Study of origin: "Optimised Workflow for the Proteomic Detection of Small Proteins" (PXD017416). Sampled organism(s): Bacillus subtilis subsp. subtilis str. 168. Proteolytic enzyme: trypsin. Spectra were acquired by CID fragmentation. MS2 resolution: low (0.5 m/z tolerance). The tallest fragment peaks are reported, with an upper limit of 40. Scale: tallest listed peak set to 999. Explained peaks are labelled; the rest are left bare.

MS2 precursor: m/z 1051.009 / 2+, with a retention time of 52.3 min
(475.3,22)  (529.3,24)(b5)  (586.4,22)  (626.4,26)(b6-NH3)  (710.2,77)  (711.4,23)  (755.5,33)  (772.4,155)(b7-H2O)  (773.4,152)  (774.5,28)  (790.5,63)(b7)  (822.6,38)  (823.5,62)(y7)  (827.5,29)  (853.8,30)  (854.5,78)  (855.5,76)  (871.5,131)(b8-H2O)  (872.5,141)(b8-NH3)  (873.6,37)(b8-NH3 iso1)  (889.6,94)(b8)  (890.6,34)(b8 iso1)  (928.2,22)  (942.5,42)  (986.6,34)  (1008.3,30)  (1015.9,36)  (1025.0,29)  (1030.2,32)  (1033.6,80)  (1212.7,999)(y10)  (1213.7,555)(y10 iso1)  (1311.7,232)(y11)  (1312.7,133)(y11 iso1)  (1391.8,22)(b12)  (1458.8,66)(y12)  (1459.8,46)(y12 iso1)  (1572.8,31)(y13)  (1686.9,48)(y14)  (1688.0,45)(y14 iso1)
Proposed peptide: SVEVNNFVPEYLTFDAEK 0.90
Mods: none
Monoisotopic mass: 2100.0052 Da
Matched intensity: 76%
Backbone bonds with an ion: 7 of 17
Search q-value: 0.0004
Source protein: Small ribosomal subunit protein uS4 (rpsD, P21466)
Organism: Bacillus subtilis
Order not shown by the fragments: S1-V4, P9-Y11, T13-K18